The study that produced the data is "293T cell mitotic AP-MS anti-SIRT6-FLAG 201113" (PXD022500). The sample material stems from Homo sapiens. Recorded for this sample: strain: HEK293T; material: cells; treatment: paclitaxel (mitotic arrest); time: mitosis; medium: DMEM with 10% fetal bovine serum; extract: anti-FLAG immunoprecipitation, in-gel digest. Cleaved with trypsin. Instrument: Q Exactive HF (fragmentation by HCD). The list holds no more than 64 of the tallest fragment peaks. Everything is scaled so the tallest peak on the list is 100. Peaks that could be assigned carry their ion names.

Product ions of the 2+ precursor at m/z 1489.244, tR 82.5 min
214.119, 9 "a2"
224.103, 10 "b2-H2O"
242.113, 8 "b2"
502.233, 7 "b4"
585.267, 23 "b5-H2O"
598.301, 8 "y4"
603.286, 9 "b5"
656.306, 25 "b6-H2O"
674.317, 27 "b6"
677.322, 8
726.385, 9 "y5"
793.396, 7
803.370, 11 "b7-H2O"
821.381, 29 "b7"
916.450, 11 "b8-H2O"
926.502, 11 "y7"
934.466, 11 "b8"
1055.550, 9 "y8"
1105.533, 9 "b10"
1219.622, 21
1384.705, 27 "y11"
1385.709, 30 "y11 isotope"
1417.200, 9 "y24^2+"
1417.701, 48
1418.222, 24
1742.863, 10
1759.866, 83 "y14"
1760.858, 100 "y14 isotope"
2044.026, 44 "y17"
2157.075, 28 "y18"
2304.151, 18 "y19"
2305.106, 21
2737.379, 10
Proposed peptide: [Carbamidomethyl]-SPPYTAFLGNLPYDVTEESIKEFFR
Confidence in the match: fairly confident
Elemental formula: C139H201N31O42
Intensity explained: 79%
Backbone bonds with an ion: 14 of 24
Organism: Homo sapiens
Neutral mass: 2976.473 Da